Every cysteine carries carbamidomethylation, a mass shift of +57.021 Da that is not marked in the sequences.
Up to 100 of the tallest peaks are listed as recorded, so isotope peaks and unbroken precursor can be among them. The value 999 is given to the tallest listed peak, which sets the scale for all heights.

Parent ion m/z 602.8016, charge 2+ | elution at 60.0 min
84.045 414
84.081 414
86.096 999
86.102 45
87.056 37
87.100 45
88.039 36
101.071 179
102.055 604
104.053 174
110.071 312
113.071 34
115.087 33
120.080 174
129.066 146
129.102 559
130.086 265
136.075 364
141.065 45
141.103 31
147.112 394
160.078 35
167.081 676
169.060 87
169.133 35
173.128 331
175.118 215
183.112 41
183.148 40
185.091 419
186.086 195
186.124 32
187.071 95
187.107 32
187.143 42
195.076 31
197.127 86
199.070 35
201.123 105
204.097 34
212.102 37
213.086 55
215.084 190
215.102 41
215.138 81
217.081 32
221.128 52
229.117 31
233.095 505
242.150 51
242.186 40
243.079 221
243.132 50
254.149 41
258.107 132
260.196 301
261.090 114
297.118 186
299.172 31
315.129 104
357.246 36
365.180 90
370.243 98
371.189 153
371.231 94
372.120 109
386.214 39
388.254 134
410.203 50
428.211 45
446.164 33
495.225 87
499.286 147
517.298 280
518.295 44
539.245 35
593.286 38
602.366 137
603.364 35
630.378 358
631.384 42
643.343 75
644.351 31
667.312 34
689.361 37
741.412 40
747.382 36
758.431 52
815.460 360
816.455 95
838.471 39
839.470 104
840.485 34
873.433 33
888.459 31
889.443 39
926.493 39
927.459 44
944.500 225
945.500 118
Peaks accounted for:
147.11  y1
260.20  y2
388.25  y3
517.30  y4
630.38  y5
758.43  y6
815.46  y7
944.50  y8
261.09  b2
129.10  y1-H2O
130.09  y1-NH3
242.19  y2-H2O
370.24  y3-H2O
371.23  y3-NH3
499.29  y4-H2O
741.41  y6-NH3
926.49  y8-H2O
243.08  b2-H2O
372.12  b3-H2O
102.06  a1
233.10  a2
169.06  internal EG-H2O
186.09  internal GQ
187.07  internal EG
215.14  internal IE-CO
242.15  internal QI
243.13  internal IE
258.11  internal EQ
297.12  internal EGQ-H2O
299.17  internal GQI
315.13  internal EGQ
371.19  internal QIE
428.21  internal EGQI
84.05  Imm-E-H2O
84.08  Imm-K-NH3
86.10  Imm-L/I
101.07  Imm-Q
104.05  Imm-M
87.10  Imm-L/I 13C
631.38  y5 13C
945.50  y8 13C
Top hit: EMEGQIEQLK (90%)
Formula: C50H85N13O19S
Theoretical neutral mass: 1203.5805 Da
Share of listed intensity explained: 62%
Backbone bonds with an ion: 8 of 9
Protein match: ATAD3A_B (MEDL_49140, A0A8S3TS71)
Residues: 90-99
Order taken from the database: E1-M2

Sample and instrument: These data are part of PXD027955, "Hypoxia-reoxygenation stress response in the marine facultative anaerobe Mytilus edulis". Sample source (organism): Mytilus edulis. Experimental condition: material: digestive gland mitochondria; extract: phosphoprotein enrichment; treatment: hypoxia-reoxygenation (10 min anoxia, 15 min reoxygenation). Enzymatic digestion was performed using trypsin. Measured on Q Exactive.